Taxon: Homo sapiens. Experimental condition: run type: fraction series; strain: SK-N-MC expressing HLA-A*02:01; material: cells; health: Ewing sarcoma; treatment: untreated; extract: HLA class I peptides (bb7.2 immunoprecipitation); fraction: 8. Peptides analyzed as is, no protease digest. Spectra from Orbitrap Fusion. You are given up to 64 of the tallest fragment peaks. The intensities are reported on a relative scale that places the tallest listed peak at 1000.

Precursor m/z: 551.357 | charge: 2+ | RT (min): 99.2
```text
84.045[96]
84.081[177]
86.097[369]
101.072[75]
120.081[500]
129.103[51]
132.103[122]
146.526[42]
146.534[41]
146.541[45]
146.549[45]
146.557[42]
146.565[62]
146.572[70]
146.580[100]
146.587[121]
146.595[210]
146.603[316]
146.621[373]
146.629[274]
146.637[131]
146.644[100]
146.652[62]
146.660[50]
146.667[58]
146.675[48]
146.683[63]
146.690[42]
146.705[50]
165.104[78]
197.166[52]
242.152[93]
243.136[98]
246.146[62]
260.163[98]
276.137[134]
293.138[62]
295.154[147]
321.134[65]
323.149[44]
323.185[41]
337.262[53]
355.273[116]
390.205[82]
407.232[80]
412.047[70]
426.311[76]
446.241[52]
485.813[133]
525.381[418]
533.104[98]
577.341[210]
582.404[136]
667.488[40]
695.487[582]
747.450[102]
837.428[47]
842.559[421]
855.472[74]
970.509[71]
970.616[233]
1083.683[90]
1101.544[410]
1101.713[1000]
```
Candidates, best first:
1) KLIAVGIFQL, probability 99%
Modifications: none | Molecular formula: C54H92N12O12 | Bonds covered: 7 of 9 | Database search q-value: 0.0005 | Measured neutral mass: 1100.699 Da | Order taken from the database: K1-I3
Matched peaks:
```text
84.045[96] "Q-NH3 immonium"
84.081[177] "K-NH3 immonium"
86.097[369] "L/I immonium"
101.072[75] "Q immonium"
120.081[500] "F immonium"
129.103[51] "unknown"
132.103[122] "y1"
146.526[42] "unknown"
146.534[41] "unknown"
146.541[45] "unknown"
146.549[45] "unknown"
146.557[42] "unknown"
146.565[62] "unknown"
146.572[70] "unknown"
146.580[100] "unknown"
146.587[121] "unknown"
146.595[210] "unknown"
146.603[316] "unknown"
146.621[373] "unknown"
146.629[274] "unknown"
146.637[131] "unknown"
146.644[100] "unknown"
146.652[62] "unknown"
146.660[50] "unknown"
146.667[58] "unknown"
146.675[48] "unknown"
146.683[63] "unknown"
146.690[42] "unknown"
146.705[50] "unknown"
165.104[78] "unknown"
197.166[52] "unknown"
242.152[93] "y2-H2O"
243.136[98] "y2-NH3"
246.146[62] "unknown"
260.163[98] "y2"
276.137[134] "internal FQ"
293.138[62] "unknown"
295.154[147] "unknown"
321.134[65] "unknown"
323.149[44] "unknown"
323.185[41] "unknown"
337.262[53] "b3-H2O"
355.273[116] "b3"
390.205[82] "y3-NH3"
407.232[80] "y3"
412.047[70] "unknown"
426.311[76] "b4"
446.241[52] "internal GIFQ"
485.813[133] "b9^2+"
525.381[418] "b5"
533.104[98] "unknown"
577.341[210] "y5"
582.404[136] "b6"
667.488[40] "a7"
695.487[582] "b7"
747.450[102] "y7"
837.428[47] "unknown"
842.559[421] "b8"
855.472[74] "unknown"
970.509[71] "unknown"
970.616[233] "b9"
1083.683[90] "unknown"
1101.544[410] "unknown"
1101.713[1000] "precursor"
```